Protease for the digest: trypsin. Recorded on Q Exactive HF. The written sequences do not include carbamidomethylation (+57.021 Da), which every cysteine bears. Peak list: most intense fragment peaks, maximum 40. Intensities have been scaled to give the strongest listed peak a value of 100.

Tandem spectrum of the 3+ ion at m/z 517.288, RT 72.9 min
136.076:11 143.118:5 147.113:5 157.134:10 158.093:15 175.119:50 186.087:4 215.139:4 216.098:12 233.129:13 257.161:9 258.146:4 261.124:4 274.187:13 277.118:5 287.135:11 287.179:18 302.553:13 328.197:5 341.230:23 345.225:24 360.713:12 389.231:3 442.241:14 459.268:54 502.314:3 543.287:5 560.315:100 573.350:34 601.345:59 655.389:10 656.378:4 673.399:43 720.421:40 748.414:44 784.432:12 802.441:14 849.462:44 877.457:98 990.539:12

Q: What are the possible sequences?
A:
* ALRPYFELTNAVR [0.99]

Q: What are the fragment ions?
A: y5 = 560.32, b7 = 877.46, b5 = 601.35, y4 = 459.27, y1 = 175.12, a7 = 849.46, b6 = 748.41, y6 = 673.40, a6 = 720.42, a5 = 573.35, y3 = 345.23, b3 = 341.23, y1-NH3 = 158.09, y7 = 802.44, y4-NH3 = 442.24, int PY-CO = 233.13, y2 = 274.19, y7-H2O = 784.43, b8 = 990.54, int TN = 216.10, int TNA = 287.14, imm Y = 136.08, a2 = 157.13, y6-H2O = 655.39, y2-NH3 = 257.16, int FE = 277.12, y5-NH3 = 543.29, y3-NH3 = 328.20, int LT = 215.14, int PY = 261.12, int NA = 186.09, y6-NH3 = 656.38

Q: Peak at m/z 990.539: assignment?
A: The signal at m/z 990.539 is annotated b8: the first 8 residues (ALRPYFEL), charge 1+.

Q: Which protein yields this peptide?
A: 26S proteasome non-ATPase regulatory subunit 3 (KK1_032105, A0A151RUU9), residues 308 to 320; number of other genes with the same peptide: 1.